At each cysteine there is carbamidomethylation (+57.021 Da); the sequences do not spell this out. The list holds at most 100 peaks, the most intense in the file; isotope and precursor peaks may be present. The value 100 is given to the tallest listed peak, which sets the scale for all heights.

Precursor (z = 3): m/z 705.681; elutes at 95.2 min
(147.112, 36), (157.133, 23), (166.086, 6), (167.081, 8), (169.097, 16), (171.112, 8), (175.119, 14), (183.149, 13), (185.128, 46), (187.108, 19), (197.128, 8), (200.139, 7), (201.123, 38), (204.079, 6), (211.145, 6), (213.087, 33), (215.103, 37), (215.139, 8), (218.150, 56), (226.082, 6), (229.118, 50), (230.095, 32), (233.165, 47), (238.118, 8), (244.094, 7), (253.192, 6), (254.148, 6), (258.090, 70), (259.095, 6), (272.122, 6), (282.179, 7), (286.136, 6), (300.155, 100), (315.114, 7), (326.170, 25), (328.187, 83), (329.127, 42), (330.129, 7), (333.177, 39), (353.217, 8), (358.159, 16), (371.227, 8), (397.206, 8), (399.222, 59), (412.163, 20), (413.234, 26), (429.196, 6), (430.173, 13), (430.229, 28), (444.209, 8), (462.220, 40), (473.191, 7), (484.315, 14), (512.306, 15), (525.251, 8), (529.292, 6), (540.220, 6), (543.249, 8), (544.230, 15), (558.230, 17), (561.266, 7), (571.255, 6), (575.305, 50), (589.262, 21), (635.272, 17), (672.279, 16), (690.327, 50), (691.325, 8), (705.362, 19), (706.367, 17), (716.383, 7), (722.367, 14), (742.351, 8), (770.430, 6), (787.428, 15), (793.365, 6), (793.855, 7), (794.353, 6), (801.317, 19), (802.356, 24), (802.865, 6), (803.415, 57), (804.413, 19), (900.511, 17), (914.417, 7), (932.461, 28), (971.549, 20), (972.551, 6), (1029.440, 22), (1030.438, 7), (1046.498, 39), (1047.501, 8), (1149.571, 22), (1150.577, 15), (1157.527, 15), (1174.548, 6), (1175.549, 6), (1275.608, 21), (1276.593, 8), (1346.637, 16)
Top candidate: VDLALPCATQNELDIEDAK
Probability correct: 99%
Modifications: only the fixed ones; Molecular formula: C89H147N23O34S; Monoisotopic mass: 2114.0202 Da; Precursor neutral mass: 2114.021 Da
Peak identities:
147.112 → y1
157.133 → internal LA-CO
183.149 → internal LP-CO
185.128 → internal LA
187.108 → a2
200.139 → y2-H2O
201.123 → y2-NH3
211.145 → internal LP
215.103 → b2
218.150 → y2
226.082 → internal NE-H2O
229.118 → internal DL
230.095 → internal PC-CO
244.094 → internal NE
258.090 → internal PC
259.095 → internal PC isotope
282.179 → internal ALP
300.155 → internal DLA
328.187 → b3
329.127 → internal PCA
330.129 → internal PCA isotope
333.177 → y3
358.159 → internal ELD
371.227 → a4
399.222 → b4
413.234 → internal DLAL
429.196 → internal IEDA
430.173 → internal PCAT
444.209 → y4-H2O
462.220 → y4
473.191 → internal DIED
484.315 → a5
512.306 → b5
558.230 → internal PCATQ
575.305 → y5
672.279 → internal PCATQN
690.327 → y6
691.325 → y6 isotope
793.365 → y14-H2O 2+
793.855 → y14-NH3 2+
794.353 → y14-NH3 2+ isotope
802.356 → y14 2+
802.865 → y14 2+ isotope
803.415 → y7
804.413 → y7 isotope
932.461 → y8
1046.498 → y9
1047.501 → y9 isotope
1157.527 → y10-NH3
1174.548 → y10
1175.549 → y10 isotope
1275.608 → y11
1276.593 → y11 isotope
1346.637 → y12

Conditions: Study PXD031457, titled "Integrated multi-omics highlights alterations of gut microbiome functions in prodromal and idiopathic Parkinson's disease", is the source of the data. Experimental condition: organism: human gut metagenome; material: feces. The peptides come from proteins digested with trypsin. Instrument used: Q Exactive HF.